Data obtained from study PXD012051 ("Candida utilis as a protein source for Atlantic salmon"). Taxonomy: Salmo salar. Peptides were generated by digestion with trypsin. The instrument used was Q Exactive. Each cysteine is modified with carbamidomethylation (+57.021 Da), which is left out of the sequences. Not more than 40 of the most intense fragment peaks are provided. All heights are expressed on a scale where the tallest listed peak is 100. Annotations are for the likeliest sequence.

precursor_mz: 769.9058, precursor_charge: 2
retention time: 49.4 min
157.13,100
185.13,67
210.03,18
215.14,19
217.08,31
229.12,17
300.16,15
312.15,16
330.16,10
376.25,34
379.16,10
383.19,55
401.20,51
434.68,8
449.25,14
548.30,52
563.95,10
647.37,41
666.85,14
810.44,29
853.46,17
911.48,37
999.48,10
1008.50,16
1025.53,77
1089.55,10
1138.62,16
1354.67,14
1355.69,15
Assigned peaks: 376.25 (y3), 548.30 (y5), 647.37 (y6), 810.44 (y7), 911.48 (y8), 1025.53 (y9), 1138.62 (y10), 1354.67 (y12), 185.13 (b2), 300.16 (b3), 401.20 (b4), 1008.50 (y9-NH3), 383.19 (b4-H2O), 157.13 (a2), 215.14 (int. TI), 217.08 (int. DT), 229.12 (int. ID), 312.15 (int. IDT-H2O), 330.16 (int. IDT), 379.16 (int. NTY)
Interpretation: AIDTINTYVGDKTK
Chance of being right: 99%
Precursor error: -1.1 ppm | Matched intensity: 86% | Cleavages seen: 9 of 13 | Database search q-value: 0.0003 | Organism: Salmo salar